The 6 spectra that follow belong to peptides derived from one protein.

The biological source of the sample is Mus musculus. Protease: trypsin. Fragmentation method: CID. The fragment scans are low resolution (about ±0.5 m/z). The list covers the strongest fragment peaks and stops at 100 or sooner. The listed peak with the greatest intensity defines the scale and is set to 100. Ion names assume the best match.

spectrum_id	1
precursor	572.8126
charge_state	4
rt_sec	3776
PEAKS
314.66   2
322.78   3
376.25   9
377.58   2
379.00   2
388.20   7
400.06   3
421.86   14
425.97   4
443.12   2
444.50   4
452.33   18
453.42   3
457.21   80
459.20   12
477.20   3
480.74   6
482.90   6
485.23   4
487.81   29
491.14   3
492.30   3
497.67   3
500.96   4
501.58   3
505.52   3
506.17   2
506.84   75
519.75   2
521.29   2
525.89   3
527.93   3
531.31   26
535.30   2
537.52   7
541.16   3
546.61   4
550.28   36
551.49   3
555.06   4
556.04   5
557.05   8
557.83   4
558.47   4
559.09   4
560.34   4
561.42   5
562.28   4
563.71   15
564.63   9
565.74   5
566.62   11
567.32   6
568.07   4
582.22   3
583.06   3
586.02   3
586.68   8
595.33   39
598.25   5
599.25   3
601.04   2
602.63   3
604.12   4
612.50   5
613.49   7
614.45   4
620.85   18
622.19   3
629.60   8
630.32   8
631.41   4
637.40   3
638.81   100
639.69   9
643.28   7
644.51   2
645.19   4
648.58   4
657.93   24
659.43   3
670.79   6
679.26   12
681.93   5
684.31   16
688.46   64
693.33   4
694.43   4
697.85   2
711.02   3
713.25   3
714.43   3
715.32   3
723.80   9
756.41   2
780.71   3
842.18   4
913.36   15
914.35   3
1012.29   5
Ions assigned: y1 (376.25), b6++ (421.86), y5++ (452.33), a3 (457.21), b3 (485.23), y6++ (487.81), b8++ (506.84), y7++ (531.31), b9++ (550.28), y8++ (595.33), y9-NH3++ or y9-H2O++ (630.32), y9++ (638.81), b11++ (657.93), b12-H2O++ (684.31), y10++ (688.46), y11++ (723.80), b7 (913.36), b7 M+1 (914.35)
Assignment: [TMT6plex]-ALALDEAVSQSAQFHDK[TMT6plex], 99%

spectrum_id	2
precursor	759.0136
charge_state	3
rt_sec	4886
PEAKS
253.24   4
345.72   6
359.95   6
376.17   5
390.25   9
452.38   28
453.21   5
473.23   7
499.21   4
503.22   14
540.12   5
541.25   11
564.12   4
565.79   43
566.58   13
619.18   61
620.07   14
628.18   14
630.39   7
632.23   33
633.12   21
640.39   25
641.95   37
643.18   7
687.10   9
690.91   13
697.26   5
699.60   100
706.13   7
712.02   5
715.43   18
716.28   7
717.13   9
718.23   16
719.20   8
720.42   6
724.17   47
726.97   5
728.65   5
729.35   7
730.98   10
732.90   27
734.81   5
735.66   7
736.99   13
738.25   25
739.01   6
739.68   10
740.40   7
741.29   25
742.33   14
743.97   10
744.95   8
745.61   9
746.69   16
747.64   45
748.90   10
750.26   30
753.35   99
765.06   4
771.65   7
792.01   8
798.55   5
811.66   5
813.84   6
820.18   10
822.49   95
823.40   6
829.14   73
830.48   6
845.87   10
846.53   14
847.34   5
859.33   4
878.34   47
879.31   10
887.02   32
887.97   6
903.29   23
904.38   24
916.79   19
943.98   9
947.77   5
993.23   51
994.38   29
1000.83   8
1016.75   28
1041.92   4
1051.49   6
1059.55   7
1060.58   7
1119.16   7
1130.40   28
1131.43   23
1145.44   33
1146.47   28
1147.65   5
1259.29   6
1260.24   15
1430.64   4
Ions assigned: y3 (390.25), y4 (503.22), y9++ (565.79), b3 (619.18), b3 M+1 (620.07), y10++ (630.39), y5 (632.23), b9++ (641.95), y11++ (687.10), b10++ (699.60), y12++ (715.43), b4 (718.23), b4 M+1 (719.20), y6-H2O (729.35), b12++ (822.49), y14++ (829.14), y7 (878.34), y7 M+1 (879.31), b13++ (887.02), b6 (903.29), y8 (993.23), y8 M+1 (994.38), b15++ (1000.83), b16-H2O++ (1041.92), y9 (1130.40), y9 M+1 (1131.43), b8 (1145.44), b8 M+1 (1146.47)
Assignment: [TMT6plex]-NC[Carbamidomethyl]DVQGLEHDMDEINTR, 99%

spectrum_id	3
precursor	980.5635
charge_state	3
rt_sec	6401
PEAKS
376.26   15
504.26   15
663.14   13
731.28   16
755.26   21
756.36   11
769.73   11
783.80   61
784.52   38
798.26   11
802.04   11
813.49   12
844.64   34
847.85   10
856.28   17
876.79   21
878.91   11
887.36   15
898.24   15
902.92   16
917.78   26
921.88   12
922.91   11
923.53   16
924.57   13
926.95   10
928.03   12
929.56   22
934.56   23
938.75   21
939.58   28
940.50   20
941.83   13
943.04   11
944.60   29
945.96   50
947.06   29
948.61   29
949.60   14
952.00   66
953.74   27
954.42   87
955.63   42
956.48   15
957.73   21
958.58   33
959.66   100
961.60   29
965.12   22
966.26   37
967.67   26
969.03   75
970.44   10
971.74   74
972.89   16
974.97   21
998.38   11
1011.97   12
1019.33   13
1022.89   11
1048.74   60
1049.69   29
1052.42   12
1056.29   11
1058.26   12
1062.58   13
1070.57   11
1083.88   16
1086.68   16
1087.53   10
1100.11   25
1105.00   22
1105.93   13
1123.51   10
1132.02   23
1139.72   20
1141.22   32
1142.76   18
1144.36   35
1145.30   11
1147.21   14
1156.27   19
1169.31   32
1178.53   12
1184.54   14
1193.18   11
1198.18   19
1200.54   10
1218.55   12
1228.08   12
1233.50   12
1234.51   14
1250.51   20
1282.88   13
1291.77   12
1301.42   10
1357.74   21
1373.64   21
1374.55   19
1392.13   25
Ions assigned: y1 (376.26), y2 (504.26), y4 (731.28), b12++ (783.80), y5 (844.64), b17++ (1048.74), b19++ (1169.31), y19++ (1198.18), b21++ (1282.88), y10 (1373.64), y10 M+1 (1374.55)
Assignment: [TMT6plex]-LMALGPIRLEQDQTTAQLQVQK[TMT6plex], 99%

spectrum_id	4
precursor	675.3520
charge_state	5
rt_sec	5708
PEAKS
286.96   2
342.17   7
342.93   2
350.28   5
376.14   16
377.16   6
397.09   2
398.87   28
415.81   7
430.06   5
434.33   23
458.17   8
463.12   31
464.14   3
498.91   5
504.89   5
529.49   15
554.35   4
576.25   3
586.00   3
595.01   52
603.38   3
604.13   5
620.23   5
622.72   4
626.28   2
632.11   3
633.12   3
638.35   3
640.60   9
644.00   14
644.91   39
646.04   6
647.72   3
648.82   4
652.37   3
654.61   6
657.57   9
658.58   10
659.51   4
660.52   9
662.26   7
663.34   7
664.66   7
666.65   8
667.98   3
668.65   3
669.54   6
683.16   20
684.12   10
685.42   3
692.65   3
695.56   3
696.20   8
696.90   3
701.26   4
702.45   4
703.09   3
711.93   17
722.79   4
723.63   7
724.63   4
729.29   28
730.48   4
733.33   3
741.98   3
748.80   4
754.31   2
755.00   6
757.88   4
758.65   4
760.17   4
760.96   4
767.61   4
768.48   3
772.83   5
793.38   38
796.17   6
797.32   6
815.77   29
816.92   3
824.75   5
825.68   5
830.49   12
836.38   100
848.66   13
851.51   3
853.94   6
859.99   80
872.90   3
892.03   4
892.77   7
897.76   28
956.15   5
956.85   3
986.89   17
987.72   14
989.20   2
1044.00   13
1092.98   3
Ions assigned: y1 (376.14), b5++ (398.87), b6++ (434.33), b2 (458.17), y7++ (529.49), y8++ or y14-H2O+++ (595.01), b4 (683.16), b4 M+1 (684.12), y19+++ (793.38), b13++ (815.77), y5 (830.49), y20+++ (836.38), y21+++ (859.99), y22+++ (897.76), b16++ (986.89), b17++ (1044.00)
Assignment: [TMT6plex]-VEPQLAEDQPVHGDLDLVMNLMDAHK[TMT6plex], 99%

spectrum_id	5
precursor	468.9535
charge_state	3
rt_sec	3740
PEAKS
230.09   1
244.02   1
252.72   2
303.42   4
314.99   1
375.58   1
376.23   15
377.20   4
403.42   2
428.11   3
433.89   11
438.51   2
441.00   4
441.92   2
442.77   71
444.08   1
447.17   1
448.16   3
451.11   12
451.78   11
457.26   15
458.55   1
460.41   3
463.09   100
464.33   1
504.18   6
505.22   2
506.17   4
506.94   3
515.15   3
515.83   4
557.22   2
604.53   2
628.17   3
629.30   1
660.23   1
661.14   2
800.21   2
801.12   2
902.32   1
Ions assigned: y2++ (252.72), y1 (376.23), y1 M+1 (377.20), b7++ (451.11), prec-H2O+++ (463.09), y2 (504.18), y2 M+1 (505.22), b8-H2O++ (506.17), b8++ (515.15), b4 (628.17), b4 M+1 (629.30), b6 (800.21)
Assignment: [TMT6plex]-TLLAGDTQK[TMT6plex], 99%

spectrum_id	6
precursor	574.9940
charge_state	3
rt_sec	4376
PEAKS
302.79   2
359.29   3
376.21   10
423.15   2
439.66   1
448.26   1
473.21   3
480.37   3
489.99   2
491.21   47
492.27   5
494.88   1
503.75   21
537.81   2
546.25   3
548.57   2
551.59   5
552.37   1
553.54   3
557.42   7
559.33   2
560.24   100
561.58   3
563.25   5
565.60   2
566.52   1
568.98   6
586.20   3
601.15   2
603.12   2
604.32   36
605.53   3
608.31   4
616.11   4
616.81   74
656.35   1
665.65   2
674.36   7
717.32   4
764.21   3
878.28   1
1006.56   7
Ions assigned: y1 (376.21), y2-H2O (473.21), y6++ (480.37), y2 (491.21), y2 M+1 (492.27), b6++ (503.75), b7++ (560.24), prec-H2O+++ (568.98), b3 (601.15), y3 (604.32), b8++ (616.81), y4 (717.32), b4 (764.21), b6 (1006.56)
Assignment: [TMT6plex]-EEIYNQLLDK[TMT6plex], 99%

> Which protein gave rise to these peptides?
Microtubule-actin cross-linking factor 1, isoforms 6/7 (Macf1, Q69ZZ9).